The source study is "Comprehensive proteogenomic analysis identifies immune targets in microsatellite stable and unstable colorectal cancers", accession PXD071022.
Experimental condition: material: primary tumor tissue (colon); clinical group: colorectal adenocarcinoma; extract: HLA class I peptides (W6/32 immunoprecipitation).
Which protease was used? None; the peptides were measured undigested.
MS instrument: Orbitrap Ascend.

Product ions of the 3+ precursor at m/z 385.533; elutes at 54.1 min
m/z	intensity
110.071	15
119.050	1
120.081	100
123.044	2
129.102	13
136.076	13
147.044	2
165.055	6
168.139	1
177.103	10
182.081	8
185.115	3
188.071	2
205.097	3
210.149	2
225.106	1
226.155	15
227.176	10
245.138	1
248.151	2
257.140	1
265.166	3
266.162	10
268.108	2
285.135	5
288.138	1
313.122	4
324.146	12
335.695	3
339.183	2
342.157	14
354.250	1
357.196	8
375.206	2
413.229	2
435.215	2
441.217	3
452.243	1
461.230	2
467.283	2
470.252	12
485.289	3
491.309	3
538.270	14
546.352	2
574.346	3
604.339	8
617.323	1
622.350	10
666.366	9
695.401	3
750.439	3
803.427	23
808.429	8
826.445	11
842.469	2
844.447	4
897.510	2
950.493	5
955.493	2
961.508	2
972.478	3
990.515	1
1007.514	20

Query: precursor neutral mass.
Applying (m/z − 1.00728) × 3 yields 1153.577 Da.

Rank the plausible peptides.
FGFHKPKMY (high, 99%)

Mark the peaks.
110.071 imm(H) | 120.081 imm(F) | 136.076 imm(Y) | 177.103 a2 | 182.081 y1 | 205.097 b2 | 226.155 internal-KP | 257.140 internal-FH-CO | 266.162 internal-HK | 285.135 internal-FH | 313.122 y2 | 342.157 internal-GFH | 354.250 internal-KPK | 357.196 internal-PKM | 413.229 b7-NH3++ | 441.217 y3 | 470.252 internal-GFHK | 485.289 internal-KPKM | 491.309 internal-HKPK | 538.270 y4 | 617.323 b5 | 666.366 y5 | 803.427 y6 | 842.469 b7 | 950.493 y7 | 955.493 b8-H2O | 1007.514 y8

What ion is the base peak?
The peak at m/z 120.081 is imm(F): the immonium ion of phenylalanine.

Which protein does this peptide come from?
SIN3-HDAC complex-associated factor (SINHCAF, Q9NP50), residues 2 to 10.